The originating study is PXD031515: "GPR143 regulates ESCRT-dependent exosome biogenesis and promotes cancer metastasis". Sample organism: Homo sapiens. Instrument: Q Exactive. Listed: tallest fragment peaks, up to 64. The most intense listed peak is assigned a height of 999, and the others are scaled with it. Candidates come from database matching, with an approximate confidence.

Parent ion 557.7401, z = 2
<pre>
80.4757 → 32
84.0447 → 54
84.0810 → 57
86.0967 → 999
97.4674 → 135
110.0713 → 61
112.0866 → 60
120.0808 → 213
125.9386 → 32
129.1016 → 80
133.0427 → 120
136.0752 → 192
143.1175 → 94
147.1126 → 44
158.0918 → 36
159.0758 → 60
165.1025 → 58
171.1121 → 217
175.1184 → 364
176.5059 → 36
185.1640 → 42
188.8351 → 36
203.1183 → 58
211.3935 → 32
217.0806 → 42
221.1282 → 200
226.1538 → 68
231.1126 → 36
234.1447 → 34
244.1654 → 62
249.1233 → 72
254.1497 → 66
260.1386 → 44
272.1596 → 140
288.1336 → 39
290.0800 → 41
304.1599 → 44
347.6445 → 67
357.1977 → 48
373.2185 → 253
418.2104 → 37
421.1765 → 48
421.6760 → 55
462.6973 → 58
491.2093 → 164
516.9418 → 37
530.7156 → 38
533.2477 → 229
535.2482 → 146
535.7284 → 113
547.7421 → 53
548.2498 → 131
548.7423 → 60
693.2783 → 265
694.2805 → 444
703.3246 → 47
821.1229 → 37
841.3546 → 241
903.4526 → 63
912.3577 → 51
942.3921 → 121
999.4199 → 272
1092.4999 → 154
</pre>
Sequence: no peptide assigned
Precursor neutral mass: 1113.466 Da